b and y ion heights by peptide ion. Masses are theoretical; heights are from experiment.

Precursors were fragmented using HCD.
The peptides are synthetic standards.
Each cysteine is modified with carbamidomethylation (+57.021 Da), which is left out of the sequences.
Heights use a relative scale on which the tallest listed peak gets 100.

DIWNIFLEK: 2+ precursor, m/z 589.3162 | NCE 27
147.1128 6 y1
229.1183 23 b2
276.1554 7 y2
389.2395 10 y3
415.1976 5 b3
475.2607 22 y7^2+
529.2405 6 b4
531.8027 1 y8^2+
536.3079 24 y4
642.3246 4 b5
649.3920 18 y5
763.4349 43 y6
789.3930 1 b6
949.5142 100 y7

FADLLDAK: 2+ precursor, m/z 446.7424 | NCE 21
147.1128 2 y1
218.1499 20 y2
219.1128 49 b2
333.1768 6 y3
334.1397 15 b3
446.2609 18 y4
559.3450 13 y5
674.3719 100 y6
745.4091 37 y7

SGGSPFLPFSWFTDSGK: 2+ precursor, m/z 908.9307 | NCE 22
202.0822 1 b3
289.1143 6 b4
291.1663 4 y3
386.1670 2 b5
406.1932 2 y4
507.2409 4 y5
533.2354 11 b6
646.3195 50 b7
654.3093 10 y6
764.8772 69 y13^2+
836.9039 3 y15^2+
840.3887 4 y7
890.4407 3 b9
927.4207 4 y8
977.4727 2 b10
1074.4891 1 y9
1163.5520 5 b11
1171.5419 100 y10
1284.6259 12 y11
1431.6943 3 y12
1526.6951 2 b14
1528.7471 11 y13